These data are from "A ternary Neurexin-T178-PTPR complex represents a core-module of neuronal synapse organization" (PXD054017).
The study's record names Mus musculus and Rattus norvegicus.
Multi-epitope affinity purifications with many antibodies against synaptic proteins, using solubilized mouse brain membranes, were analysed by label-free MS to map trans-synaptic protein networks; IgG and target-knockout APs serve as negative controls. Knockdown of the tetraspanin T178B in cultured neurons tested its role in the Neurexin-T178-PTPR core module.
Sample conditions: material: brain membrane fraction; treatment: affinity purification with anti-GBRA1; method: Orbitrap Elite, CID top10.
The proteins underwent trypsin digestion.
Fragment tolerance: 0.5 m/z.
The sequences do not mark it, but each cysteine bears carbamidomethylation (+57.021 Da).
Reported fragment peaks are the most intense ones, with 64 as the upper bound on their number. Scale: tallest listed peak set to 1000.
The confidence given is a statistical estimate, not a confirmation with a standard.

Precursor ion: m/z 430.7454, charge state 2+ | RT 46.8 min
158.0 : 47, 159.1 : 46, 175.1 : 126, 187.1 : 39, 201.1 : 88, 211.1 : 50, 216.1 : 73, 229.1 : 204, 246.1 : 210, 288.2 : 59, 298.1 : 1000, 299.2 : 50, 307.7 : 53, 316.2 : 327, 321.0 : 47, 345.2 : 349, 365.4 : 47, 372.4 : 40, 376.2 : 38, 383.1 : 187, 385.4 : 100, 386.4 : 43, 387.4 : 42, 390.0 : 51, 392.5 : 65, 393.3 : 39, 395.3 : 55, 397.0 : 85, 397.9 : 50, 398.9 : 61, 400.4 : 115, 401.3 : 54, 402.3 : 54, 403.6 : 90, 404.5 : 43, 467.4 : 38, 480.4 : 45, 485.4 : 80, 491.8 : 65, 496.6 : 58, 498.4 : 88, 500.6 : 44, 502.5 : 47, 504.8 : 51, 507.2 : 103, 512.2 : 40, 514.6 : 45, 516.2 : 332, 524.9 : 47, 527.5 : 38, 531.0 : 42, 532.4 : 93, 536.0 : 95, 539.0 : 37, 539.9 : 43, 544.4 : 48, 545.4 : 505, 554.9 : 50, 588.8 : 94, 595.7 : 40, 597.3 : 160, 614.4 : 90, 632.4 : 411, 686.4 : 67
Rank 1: (fo)-SISISVAR
Chance of being right: 80%
Next best: S(fo)ISISVAR, 5%
Protein's organism: Homo sapiens
Explained peaks under the best match:
158.0	y1-NH3
175.1	y1
201.1	a2
211.1	b2-H2O
229.1	b2
246.1	y2
288.2	a3
298.1	b3-H2O
316.2	b3
345.2	y3
516.2	b5
545.4	y5
597.3	b6-H2O
614.4	y6-H2O
632.4	y6
686.4	b7